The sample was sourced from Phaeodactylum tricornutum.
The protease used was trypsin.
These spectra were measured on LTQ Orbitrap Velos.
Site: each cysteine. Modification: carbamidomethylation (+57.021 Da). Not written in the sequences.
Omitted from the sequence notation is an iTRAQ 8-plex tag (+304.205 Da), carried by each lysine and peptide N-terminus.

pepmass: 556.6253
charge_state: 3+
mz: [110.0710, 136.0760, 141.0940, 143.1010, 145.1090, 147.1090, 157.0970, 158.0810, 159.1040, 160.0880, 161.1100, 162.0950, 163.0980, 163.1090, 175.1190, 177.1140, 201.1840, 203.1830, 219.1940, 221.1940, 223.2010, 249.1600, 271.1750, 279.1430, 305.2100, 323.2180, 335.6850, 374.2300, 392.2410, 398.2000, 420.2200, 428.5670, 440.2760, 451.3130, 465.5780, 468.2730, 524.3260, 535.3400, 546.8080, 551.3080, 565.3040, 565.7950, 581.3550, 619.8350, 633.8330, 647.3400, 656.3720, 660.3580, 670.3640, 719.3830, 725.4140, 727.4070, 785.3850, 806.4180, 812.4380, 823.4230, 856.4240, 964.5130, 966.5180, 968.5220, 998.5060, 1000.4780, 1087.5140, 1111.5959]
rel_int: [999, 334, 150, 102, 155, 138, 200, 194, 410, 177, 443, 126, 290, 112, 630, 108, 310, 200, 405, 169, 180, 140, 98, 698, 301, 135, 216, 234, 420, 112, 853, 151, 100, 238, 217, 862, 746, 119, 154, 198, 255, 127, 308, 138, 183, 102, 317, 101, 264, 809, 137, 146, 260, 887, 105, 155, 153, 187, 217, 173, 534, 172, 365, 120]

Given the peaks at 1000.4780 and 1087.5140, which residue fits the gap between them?
For a gap of 87.0360, the match is serine (S), with residue mass 87.0320.

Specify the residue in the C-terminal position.
R (arginine).

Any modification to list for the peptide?
No, nothing to report.

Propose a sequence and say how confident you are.
YISGSADLHGSTR 0.99

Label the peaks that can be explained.
mz,ion
175.1190,y1+
420.2200,y4+
279.1430,y5++
670.3640,y6+
335.6850,y6++
785.3850,y7+
856.4240,y8+
1000.4780,y10+
1087.5140,y11+
468.2730,b1+
581.3550,b2+
725.4140,b4+
812.4380,b5+
998.5060,b7+
1111.5959,b8+
440.2760,a1+
110.0710,immonium H
136.0760,immonium Y
305.2100,cleaved tag

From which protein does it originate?
Transketolase (PTTT1_LOCUS46362, A0A8J9SVE5), residues 391 to 403.